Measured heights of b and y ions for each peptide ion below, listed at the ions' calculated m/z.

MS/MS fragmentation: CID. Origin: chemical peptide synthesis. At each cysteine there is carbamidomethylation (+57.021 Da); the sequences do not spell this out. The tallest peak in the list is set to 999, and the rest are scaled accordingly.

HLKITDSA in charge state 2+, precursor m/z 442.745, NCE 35
	177.087  255 y2+
	251.150  808 b2+
	292.114  64 y3+
	297.192  64 b5++
	354.706  850 b6++
	374.216  42 y7++
	379.245  64 b3+
	393.162  64 y4+
	398.222  617 b7++
	492.329  106 b4+
	506.246  42 y5+
	593.377  149 b5+
	634.341  999 y6+
	708.404  468 b6+
	747.425  617 y7+

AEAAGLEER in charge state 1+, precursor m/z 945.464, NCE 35
	304.162  100 y2+
	513.267  20 b6+
	546.288  20 y4+
	603.310  40 y5+
	642.309  20 b7+
	674.347  40 y6+
	745.384  999 y7+
	771.352  20 b8+

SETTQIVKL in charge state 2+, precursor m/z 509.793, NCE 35
	217.082  210 b2+
	260.197  699 y2+
	318.130  60 b3+
	351.231  20 y6++
	359.265  170 y3+
	401.755  50 y7++
	419.177  20 b4+
	444.245  270 b8++
	466.277  50 y8++
	472.349  140 y4+
	547.236  100 b5+
	600.408  50 y5+
	660.320  160 b6+
	701.456  100 y6+
	759.388  999 b7+
	802.503  490 y7+
	887.483  230 b8+

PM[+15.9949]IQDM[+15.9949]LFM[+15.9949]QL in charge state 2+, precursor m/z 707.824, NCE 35
	245.095  50 b2+
	260.160  130 y2+
	358.180  150 b3+
	407.196  450 y3+
	486.238  330 b4+
	554.264  410 y4+
	601.265  160 b5+
	667.348  430 y5+
	748.300  440 b6+
	814.384  100 y6+
	861.384  709 b7+
	929.411  280 y7+
	1008.453  999 b8+
	1057.469  170 y8+
	1155.488  559 b9+
	1170.553  20 y9+
	1283.547  20 b10+

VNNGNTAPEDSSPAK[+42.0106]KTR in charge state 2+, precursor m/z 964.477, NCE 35
	404.262  20 y3+
	499.226  20 b5+
	574.367  30 y4+
	600.274  20 b6+
	629.325  60 y11++
	645.404  10 y5+
	664.844  10 y12++
	671.311  40 b7+
	715.368  20 y13++
	742.457  150 y6+
	772.389  20 y14++
	800.900  40 y15++
	829.489  70 y7+
	857.921  110 y16++
	897.406  20 b9+
	914.943  80 y17++
	916.521  529 y8+
	1012.433  80 b10+
	1031.548  100 y9+
	1160.591  20 y10+
	1186.497  10 b12+
	1257.643  999 y11+
	1328.680  180 y12+
	1429.728  90 y13+

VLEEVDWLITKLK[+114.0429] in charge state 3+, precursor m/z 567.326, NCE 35
	213.160  190 b2+
	261.156  130 y1+
	302.195  60 y4++
	342.202  120 b3+
	358.737  310 y5++
	374.240  170 y2+
	415.279  50 y6++
	471.245  60 b4+
	502.335  250 y3+
	508.319  70 y7++
	603.382  999 y4+
	615.366  60 y9++
	663.869  70 b11++
	679.888  180 y10++
	685.340  70 b6+
	716.466  669 y5+
	720.411  60 b12++
	744.409  979 y11++
	800.951  160 y12++
	829.551  50 y6+
	871.420  310 b7+
	984.504  420 b8+
	1097.588  40 b9+
	1198.635  20 b10+

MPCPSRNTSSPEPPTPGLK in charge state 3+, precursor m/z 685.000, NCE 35
	229.101  30 b2+
	258.163  40 y5++
	317.218  30 y3+
	355.216  170 y7++
	389.131  110 b3+
	414.271  100 y4+
	419.737  20 y8++
	422.184  20 b7++
	468.263  290 y9++
	472.707  80 b8++
	486.184  20 b4+
	511.779  140 y10++
	515.319  10 y5+
	516.224  60 b9++
	555.295  60 y11++
	559.740  120 b10++
	573.216  70 b5+
	605.819  30 y12++
	608.266  70 b11++
	612.372  230 y6+
	662.841  300 y13++
	672.787  999 b12++
	709.424  689 y7+
	721.314  50 b13++
	729.317  20 b6+
	740.891  30 y14++
	769.840  50 b14++
	784.407  40 y15++
	820.364  110 b15++
	832.934  659 y16++
	838.467  70 y8+
	843.360  60 b7+
	868.890  20 b16++
	897.401  70 b17++
	912.949  270 y17++
	935.520  370 y9+
	944.408  30 b8+
	953.943  50 b18++
	961.475  360 y18++
	1022.552  80 y10+
	1031.440  80 b9+
	1109.584  30 y11+
	1118.472  240 b10+
	1344.567  50 b12+

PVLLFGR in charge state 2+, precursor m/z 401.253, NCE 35
	197.128  360 b2+
	232.140  40 y2+
	310.213  210 b3+
	379.209  250 y3+
	423.297  90 b4+
	492.293  300 y4+
	570.365  30 b5+
	605.377  999 y5+
	704.445  70 y6+

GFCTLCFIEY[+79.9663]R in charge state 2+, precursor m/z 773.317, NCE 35
	365.128  40 b3+
	404.175  10 y5++
	418.149  140 y2+
	466.175  20 b4+
	484.191  40 y6++
	540.733  20 y7++
	547.191  210 y3+
	579.260  100 b5+
	591.257  40 y8++
	660.275  220 y4+
	671.272  340 y9++
	739.290  120 b6+
	744.806  999 y10++
	807.344  220 y5+
	886.359  90 b7+
	967.374  340 y6+
	999.443  90 b8+
	1080.458  100 y7+
	1128.485  80 b9+
	1181.506  150 y8+
	1341.537  20 y9+
	1371.515  60 b10+

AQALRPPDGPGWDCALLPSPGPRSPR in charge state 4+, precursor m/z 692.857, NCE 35
	200.103  20 b2+
	271.140  30 b3+
	384.224  10 b4+
	469.922  20 y13+++
	475.762  110 y9++
	532.304  130 y10++
	540.325  90 b5+
	570.291  10 y15+++
	588.846  160 y11++
	621.649  40 y17+++
	624.365  120 y12++
	640.656  50 y18+++
	681.333  30 b13++
	704.380  100 y13++
	743.701  360 y21+++
	761.893  120 y14++
	795.734  100 y22+++
	796.867  90 b15++
	833.429  180 y23+++
	849.458  10 b8+
	853.464  70 y8+
	854.933  40 y15++
	857.108  999 y24+++
	906.479  20 b9+
	909.951  80 b17++
	960.481  20 y18++

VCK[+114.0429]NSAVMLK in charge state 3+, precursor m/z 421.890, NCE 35
	147.113  50 y1+
	245.657  70 y4++
	251.626  50 b3++
	260.197  190 y2+
	281.175  30 y5++
	308.647  130 b4++
	324.691  60 y6++
	352.163  120 b5++
	381.713  30 y7++
	387.682  340 b6++
	391.237  420 y3+
	437.216  60 b7++
	490.306  999 y4+
	502.244  140 b3+
	502.736  230 b8++
	559.278  70 b9++
	561.343  310 y5+
	582.797  180 y9++
	616.287  70 b4+
	648.375  120 y6+
	703.319  20 b5+
	762.418  20 y7+
	774.356  30 b6+

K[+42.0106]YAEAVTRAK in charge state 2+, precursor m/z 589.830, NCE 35
	218.150  40 y2+
	334.176  290 b2+
	352.684  20 b6++
	374.251  90 y3+
	405.213  340 b3+
	423.246  40 y8++
	475.299  340 y4+
	481.259  120 b8++
	504.777  50 y9++
	516.777  70 b9++
	534.256  180 b4+
	574.367  270 y5+
	605.293  70 b5+
	645.404  490 y6+
	704.361  60 b6+
	774.447  400 y7+
	805.409  20 b7+
	845.484  999 y8+
	961.510  110 b8+
	1008.547  90 y9+
	1032.547  160 b9+

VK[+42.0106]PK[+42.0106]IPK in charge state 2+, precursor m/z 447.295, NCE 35
	147.113  10 y1+
	244.166  110 y2+
	312.708  20 y5++
	357.250  10 y3+
	367.234  10 b3+
	527.355  10 y4+
	537.340  10 b4+
	624.408  999 y5+
	650.424  180 b5+
	747.476  20 b6+